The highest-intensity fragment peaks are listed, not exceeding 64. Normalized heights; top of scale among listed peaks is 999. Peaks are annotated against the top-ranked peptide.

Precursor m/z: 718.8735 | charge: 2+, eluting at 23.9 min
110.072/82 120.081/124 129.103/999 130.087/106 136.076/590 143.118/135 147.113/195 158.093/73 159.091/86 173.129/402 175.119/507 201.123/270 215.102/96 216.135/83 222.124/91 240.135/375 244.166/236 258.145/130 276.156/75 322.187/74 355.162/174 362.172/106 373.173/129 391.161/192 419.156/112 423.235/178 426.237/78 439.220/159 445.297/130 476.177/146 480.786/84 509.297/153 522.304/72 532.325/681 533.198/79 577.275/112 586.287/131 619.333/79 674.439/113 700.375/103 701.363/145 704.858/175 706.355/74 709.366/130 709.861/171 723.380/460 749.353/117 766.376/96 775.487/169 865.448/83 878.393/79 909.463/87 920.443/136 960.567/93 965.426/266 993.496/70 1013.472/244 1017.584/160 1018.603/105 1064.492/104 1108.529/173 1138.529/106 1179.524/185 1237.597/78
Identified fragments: y1 +R (175.12), y4 +YAL (522.30), y6 +ED (766.38), y7 +V (865.45), y8 +Q (993.50), y9 +D (1108.53), b2 +IS (201.12), y1-17 (158.09), y6-17 (749.35), b4-18 (426.24), a2 (173.13), prec-18^2 (709.86), immonium Y (136.08)
Candidates:
#1 ISKDQVEDYALR (prob. 0.99)
Molecular formula: C62H101N17O22
Bond coverage: 7 of 11
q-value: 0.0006
Neutral mass: 1435.732 Da
Stretches of unproven order: I1-S2, E7-D8, Y9-L11
Probable second peptide in the scan: EKDVSEYFYEK [z=2] - y1 (147.11), b2 (258.15), y2 (276.16), b3 (373.17), y3 (439.22), y4 (586.29), y6 (878.39), y7 (965.43), y8 (1064.49), y9 (1179.52)

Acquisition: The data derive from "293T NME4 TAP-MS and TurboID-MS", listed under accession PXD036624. The biological source of the sample is Homo sapiens. Sample conditions: strain: HEK293T; material: cells; treatment: bait: NME4. Protease for the digest: trypsin. Precursors were fragmented using HCD; instrument: Q Exactive HF.